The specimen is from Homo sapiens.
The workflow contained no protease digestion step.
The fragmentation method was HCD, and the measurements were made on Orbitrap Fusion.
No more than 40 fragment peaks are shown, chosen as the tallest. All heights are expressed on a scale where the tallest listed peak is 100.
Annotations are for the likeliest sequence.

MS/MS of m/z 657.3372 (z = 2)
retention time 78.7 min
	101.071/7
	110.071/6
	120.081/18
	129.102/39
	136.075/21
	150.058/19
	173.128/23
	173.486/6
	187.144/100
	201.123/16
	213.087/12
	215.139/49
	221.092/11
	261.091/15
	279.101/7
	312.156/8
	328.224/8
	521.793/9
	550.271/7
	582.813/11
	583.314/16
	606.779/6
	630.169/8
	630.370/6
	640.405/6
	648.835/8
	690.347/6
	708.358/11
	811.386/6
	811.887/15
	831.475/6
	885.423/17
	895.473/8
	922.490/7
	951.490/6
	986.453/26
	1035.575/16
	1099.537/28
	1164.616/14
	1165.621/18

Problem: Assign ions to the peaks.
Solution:
- y1 +M, 150.06
- y2 +E, 279.10
- y8, 986.45
- y9 +L, 1099.54
- y9++, 550.27
- b2 +TL, 215.14
- b3 +L, 328.22
- b8, 922.49
- b9 +L, 1035.58
- b10 +E, 1164.62
- b10++, 582.81
- y2-H2O, 261.09
- a2, 187.14
- int LS-CO, 173.13
- int LS, 201.12
- immonium Y, 136.08
- b10++ 13C, 583.31
- b10 13C, 1165.62

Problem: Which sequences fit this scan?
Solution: TLLSDTKYLEM 99%

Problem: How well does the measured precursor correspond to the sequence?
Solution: A theoretical m/z of 657.3365 puts the error at +1.1 ppm.